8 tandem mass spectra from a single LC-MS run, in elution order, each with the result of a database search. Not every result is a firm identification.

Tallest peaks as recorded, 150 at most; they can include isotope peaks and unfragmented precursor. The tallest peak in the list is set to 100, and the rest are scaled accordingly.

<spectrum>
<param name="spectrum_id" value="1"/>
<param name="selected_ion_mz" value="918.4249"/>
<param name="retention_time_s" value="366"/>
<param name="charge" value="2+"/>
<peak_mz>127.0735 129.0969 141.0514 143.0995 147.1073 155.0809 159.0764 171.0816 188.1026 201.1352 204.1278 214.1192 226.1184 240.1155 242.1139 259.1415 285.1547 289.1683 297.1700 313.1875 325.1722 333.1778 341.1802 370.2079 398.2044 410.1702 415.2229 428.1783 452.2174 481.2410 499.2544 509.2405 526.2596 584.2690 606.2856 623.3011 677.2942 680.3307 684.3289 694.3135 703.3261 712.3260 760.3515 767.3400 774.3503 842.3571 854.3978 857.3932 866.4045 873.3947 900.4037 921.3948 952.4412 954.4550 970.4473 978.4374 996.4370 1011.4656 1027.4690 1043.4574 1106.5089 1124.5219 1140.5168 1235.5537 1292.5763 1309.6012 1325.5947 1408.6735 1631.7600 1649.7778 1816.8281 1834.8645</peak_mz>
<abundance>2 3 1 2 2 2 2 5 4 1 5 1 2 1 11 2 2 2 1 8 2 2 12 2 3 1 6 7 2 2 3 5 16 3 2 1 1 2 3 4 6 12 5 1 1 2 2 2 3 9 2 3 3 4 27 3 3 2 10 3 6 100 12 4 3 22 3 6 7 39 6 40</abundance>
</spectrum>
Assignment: GEP(ox)GAVGQPGPP(ox)GPSGEEGK
How sure: medium, 70%
Other possibilities: none
Neutral mass: 1834.835 Da
Fragment matches:
m/z 1124.5219: y12
m/z 1649.7778: y18
m/z 970.4473: y10
m/z 1309.6012: y14
m/z 526.2596: int. P(ox)GAVGQ
m/z 341.1802: int. P(ox)GAV
m/z 712.3260: b8
m/z 242.1139: int. P(ox)GA
m/z 1027.4690: y11
m/z 873.3947: y9
m/z 428.1783: b5
m/z 1631.7600: y18-H2O
m/z 703.3261: y7
m/z 1408.6735: y15
m/z 1106.5089: y12-H2O
m/z 760.3515: y8
m/z 509.2405: b6-H2O
m/z 694.3135: b8-H2O
m/z 1235.5537: y13-NH3
m/z 398.2044: int. P(ox)GAVG
m/z 684.3289: a8
m/z 584.2690: b7
m/z 952.4412: y10-H2O
m/z 866.4045: b10
m/z 1292.5763: y14-NH3
m/z 333.1778: y3
m/z 226.1184: int. QP
m/z 452.2174: int. PP(ox)GPS
m/z 285.1547: int. VGQ
m/z 155.0809: int. PG
m/z 159.0764: a2
m/z 410.1702: b5-H2O

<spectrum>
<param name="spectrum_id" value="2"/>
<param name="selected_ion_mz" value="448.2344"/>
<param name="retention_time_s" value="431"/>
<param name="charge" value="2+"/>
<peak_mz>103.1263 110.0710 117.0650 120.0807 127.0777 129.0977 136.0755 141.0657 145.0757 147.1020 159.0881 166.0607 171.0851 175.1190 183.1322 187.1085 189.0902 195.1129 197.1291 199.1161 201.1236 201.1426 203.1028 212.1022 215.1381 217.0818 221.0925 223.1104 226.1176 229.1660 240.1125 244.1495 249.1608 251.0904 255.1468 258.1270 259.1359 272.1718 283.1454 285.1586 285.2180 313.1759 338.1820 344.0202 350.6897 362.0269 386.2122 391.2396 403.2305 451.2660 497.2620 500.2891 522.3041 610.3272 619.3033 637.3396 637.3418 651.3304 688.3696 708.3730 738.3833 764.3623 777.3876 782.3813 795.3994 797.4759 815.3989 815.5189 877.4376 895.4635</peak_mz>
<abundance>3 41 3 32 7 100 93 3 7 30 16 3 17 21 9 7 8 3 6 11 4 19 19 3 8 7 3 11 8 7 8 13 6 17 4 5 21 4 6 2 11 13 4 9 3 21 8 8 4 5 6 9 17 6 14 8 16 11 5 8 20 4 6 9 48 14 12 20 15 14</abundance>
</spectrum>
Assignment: WAHDLPR as its M+1 isotope
How sure: medium, 65%
Other possibilities: none
Neutral mass: 894.454 Da (M+1 peak)
Fragment matches:
m/z 110.0710: imm. H
m/z 175.1190: y1
m/z 637.3418: y5
m/z 500.2891: y4
m/z 240.1125: b2-H2O
m/z 708.3730: y6
m/z 258.1270: b2
m/z 272.1718: y2
m/z 255.1468: y2-NH3

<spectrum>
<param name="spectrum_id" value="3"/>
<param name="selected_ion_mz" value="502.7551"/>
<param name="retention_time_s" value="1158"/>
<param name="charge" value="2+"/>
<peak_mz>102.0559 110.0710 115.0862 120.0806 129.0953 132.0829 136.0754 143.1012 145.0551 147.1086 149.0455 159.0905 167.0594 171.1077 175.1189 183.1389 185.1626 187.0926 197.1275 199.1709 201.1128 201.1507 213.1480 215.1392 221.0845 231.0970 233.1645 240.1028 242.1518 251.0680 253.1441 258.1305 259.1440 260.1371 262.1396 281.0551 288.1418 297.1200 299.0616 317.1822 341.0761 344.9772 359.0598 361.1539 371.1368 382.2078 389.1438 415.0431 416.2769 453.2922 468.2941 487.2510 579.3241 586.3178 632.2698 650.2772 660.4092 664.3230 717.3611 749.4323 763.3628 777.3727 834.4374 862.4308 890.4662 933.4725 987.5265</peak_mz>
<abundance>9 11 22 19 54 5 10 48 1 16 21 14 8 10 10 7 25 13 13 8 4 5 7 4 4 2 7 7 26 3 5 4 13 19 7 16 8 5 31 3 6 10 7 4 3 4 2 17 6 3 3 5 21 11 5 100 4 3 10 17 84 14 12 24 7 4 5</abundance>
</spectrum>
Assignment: AAVIFN(-nh3)GSDK
How sure: medium, 65%
Other possibilities: none
Neutral mass: 1003.496 Da
Fragment matches:
m/z 650.2772: y6
m/z 763.3628: y7
m/z 242.1518: b3
m/z 862.4308: y8
m/z 115.0862: a2
m/z 120.0806: imm. F
m/z 262.1396: y2
m/z 632.2698: y6-H2O
m/z 933.4725: y9
m/z 389.1438: int. FN(-nh3)GS

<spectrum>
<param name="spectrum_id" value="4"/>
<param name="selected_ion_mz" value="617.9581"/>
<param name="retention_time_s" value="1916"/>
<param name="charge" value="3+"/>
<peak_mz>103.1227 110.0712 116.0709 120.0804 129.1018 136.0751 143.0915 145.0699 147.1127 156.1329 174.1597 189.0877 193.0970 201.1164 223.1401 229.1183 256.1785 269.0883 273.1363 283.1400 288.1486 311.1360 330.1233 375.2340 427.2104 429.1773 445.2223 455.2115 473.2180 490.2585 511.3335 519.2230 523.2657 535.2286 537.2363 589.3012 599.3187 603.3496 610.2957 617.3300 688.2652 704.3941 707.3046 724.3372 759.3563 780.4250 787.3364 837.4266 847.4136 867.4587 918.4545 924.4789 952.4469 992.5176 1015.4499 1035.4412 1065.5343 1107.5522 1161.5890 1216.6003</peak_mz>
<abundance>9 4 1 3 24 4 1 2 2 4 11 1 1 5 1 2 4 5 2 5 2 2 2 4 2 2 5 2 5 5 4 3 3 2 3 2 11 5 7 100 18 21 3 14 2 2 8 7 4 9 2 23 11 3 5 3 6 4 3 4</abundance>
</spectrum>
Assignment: HYSDNAVLDINSSNFR
How sure: fairly high, 90%
Other possibilities: none
Elemental formula: C79H118N24O28
Explained intensity: 23%
Neutral mass: 1850.852 Da
Fragment matches:
m/z 688.2652: b6
m/z 724.3372: y6
m/z 952.4469: y8
m/z 787.3364: b7
m/z 837.4266: y7
m/z 610.2957: y5
m/z 1065.5343: y9
m/z 1015.4499: b9
m/z 110.0712: imm. H
m/z 136.0751: imm. Y
m/z 523.2657: y4
m/z 707.3046: y6-NH3
m/z 120.0804: imm. F
m/z 273.1363: a2

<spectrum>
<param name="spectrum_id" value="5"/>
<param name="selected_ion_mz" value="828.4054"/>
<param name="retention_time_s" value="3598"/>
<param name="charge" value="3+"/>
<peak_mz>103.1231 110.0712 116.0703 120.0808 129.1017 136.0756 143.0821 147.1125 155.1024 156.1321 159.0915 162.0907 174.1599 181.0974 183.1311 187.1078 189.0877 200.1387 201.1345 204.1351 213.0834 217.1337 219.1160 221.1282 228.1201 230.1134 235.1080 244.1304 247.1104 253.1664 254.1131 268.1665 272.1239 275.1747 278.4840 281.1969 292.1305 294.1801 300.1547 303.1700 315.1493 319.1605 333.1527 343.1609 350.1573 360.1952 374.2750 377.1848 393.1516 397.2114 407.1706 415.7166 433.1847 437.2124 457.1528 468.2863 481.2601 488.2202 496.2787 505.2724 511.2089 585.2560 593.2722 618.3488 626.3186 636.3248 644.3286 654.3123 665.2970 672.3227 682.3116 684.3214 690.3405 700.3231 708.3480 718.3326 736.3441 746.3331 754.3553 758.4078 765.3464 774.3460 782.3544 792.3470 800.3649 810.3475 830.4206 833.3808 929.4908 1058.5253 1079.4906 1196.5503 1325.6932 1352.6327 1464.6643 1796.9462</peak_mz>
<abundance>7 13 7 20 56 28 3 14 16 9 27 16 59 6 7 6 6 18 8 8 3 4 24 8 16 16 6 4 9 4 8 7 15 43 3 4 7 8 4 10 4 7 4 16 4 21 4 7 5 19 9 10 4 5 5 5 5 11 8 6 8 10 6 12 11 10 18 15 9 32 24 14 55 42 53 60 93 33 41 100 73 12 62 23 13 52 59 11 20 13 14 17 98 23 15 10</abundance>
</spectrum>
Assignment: STTFQWYGWPGLEVPDEDKVK as its M+1 isotope
How sure: fairly high, 90%
Other possibilities: none
Elemental formula: C116H164N26O35
Explained intensity: 21%
Neutral mass: 2482.194 Da (M+1 peak)
Fragment matches:
m/z 1325.6932: y12
m/z 830.4206: y7
m/z 129.1017: y1-H2O
m/z 136.0756: imm. Y
m/z 159.0915: imm. W
m/z 120.0808: imm. F
m/z 929.4908: y8
m/z 272.1239: b3-H2O
m/z 147.1125: y1
m/z 1058.5253: y9
m/z 618.3488: y5
m/z 415.7166: y7 2+
m/z 189.0877: b2
m/z 374.2750: y3

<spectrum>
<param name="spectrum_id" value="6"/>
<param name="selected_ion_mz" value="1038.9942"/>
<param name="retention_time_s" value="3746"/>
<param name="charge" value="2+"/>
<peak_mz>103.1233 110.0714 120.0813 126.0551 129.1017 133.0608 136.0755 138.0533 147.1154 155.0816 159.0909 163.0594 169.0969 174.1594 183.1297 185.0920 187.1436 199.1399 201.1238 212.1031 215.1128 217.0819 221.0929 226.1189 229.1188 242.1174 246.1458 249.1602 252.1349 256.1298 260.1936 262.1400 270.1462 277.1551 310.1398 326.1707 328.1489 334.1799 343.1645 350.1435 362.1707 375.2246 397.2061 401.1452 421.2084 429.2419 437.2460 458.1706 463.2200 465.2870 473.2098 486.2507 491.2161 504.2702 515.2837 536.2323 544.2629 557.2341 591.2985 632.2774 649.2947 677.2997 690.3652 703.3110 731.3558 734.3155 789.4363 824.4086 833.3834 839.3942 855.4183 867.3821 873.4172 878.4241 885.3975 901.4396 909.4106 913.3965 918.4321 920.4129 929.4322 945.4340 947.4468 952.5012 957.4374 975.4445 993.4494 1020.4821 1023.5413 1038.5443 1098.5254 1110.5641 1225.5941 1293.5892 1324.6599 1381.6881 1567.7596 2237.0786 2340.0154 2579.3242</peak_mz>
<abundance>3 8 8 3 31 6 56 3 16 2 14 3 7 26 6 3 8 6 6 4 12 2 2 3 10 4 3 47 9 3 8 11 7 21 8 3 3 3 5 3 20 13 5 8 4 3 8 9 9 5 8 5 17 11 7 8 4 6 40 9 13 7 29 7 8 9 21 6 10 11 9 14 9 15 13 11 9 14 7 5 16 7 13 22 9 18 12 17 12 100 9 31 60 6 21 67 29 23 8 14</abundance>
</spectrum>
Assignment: YLCEWGVDSAYVVSELDK as its M+1 isotope
How sure: fairly high, 90%
Other possibilities: none
Elemental formula: C94H138N20O31S
Explained intensity: 44%
Neutral mass: 2075.974 Da (M+1 peak)
Fragment matches:
m/z 1381.6881: y13
m/z 1225.5941: y11
m/z 136.0755: imm. Y
m/z 249.1602: a2
m/z 591.2985: y5
m/z 1110.5641: y10
m/z 129.1017: y1-H2O
m/z 1567.7596: y14
m/z 690.3652: y6
m/z 952.5012: y8
m/z 1324.6599: y12
m/z 277.1551: b2
m/z 789.4363: y7
m/z 147.1154: y1
m/z 159.0909: imm. W
m/z 375.2246: y3
m/z 1023.5413: y9
m/z 262.1400: y2
m/z 504.2702: y4
m/z 229.1188: int. LD
m/z 201.1238: int. LD-CO
m/z 486.2507: y4-H2O
m/z 421.2084: int. SAYV
m/z 217.0819: int. SE

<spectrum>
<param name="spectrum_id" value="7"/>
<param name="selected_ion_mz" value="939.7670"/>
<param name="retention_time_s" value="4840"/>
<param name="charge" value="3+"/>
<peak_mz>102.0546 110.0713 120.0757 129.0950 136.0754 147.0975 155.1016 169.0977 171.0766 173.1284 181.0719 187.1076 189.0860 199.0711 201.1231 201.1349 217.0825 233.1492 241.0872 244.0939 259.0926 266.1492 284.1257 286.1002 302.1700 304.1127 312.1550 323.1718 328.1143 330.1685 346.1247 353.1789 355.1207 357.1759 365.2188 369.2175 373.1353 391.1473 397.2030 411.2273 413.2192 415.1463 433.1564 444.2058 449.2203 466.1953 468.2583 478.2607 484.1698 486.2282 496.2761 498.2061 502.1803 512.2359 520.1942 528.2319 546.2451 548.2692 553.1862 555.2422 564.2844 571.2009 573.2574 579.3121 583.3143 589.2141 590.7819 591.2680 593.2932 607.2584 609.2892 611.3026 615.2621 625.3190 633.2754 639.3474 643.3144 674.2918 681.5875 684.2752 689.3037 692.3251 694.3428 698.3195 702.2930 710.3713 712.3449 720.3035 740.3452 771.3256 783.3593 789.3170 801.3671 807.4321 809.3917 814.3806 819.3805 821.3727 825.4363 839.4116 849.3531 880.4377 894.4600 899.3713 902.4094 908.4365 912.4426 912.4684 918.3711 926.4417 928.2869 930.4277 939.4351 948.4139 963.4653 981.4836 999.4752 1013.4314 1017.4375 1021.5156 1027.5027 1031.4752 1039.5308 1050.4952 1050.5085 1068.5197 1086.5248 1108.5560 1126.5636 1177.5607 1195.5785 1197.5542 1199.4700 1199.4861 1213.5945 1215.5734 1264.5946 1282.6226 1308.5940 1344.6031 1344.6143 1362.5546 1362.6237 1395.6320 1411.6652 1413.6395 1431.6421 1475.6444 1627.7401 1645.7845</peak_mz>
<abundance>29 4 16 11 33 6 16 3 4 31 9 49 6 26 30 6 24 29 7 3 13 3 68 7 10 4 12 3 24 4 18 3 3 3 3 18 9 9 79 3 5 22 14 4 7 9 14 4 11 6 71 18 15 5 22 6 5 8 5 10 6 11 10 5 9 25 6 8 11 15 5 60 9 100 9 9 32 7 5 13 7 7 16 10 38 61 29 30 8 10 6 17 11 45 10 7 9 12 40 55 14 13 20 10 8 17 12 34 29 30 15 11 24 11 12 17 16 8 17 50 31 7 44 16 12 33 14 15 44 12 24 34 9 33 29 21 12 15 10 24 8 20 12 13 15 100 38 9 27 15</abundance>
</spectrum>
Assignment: YRPECSYNADYLQSVFATVDEFAK as its M+1 isotope
How sure: medium, 75%
Other possibilities: none
Neutral mass: 2816.279 Da (M+1 peak)
Fragment matches:
m/z 1126.5636: y10
m/z 136.0754: imm. Y
m/z 1199.4861: b10
m/z 1027.5027: y9
m/z 201.1231: y2-NH3
m/z 1213.5945: y11
m/z 102.0546: imm. E
m/z 939.4351: prec 3+
m/z 1195.5785: y11-H2O
m/z 1362.5546: b11
m/z 498.2061: b8-H2O 2+
m/z 1108.5560: y10-H2O
m/z 880.4377: y8
m/z 809.3917: y7
m/z 899.3713: b7
m/z 1475.6444: b12
m/z 591.2680: y5-H2O
m/z 609.2892: y5
m/z 365.2188: y3

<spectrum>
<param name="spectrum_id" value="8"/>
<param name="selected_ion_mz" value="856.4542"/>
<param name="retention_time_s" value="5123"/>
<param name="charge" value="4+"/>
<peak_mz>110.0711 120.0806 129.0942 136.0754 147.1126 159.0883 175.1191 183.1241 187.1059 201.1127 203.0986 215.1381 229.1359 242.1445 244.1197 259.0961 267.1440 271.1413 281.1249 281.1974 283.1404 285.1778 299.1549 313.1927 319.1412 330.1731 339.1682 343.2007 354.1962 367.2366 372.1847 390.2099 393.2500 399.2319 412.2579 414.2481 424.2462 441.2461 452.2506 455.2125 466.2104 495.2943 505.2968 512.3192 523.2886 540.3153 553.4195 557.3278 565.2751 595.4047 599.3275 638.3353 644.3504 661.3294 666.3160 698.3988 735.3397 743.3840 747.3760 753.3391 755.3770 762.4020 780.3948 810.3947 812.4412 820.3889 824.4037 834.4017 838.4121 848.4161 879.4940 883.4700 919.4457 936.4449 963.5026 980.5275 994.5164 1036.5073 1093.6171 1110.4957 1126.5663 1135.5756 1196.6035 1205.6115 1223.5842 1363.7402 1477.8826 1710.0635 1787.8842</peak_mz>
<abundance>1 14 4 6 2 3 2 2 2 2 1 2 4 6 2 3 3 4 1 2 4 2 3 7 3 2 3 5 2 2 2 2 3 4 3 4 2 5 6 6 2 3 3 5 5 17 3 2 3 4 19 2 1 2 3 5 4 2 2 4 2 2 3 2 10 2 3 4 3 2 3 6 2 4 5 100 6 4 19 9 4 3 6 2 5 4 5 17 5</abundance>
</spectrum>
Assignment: GALAQVPELDPNSVEEIFFGNVLPANVGQAPAR as its M+3 isotope
How sure: fairly high, 85%
Other possibilities: none
Elemental formula: C153H239N41O48
Explained intensity: 56%
Neutral mass: 3421.788 Da (M+3 peak)
Fragment matches:
m/z 980.5275: y10
m/z 599.3275: y6
m/z 1093.6171: y11
m/z 540.3153: b6
m/z 120.0806: imm. F
m/z 812.4412: y8
m/z 313.1927: b4
m/z 883.4700: y9
m/z 994.5164: b10
m/z 455.2125: int. PELD
m/z 963.5026: y10-NH3
m/z 523.2886: b6-NH3
m/z 441.2461: b5
m/z 698.3988: y7
m/z 512.3192: a6
m/z 283.1404: int. PAN
m/z 271.1413: int. GNV
m/z 414.2481: y4
m/z 1363.7402: y14
m/z 412.2579: int. LAQV
m/z 879.4940: b9
m/z 319.1412: int. FGN
m/z 175.1191: y1
m/z 1205.6115: b12
m/z 466.2104: int. FFGN
m/z 187.1059: int. SV

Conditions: Digestion protease: trypsin.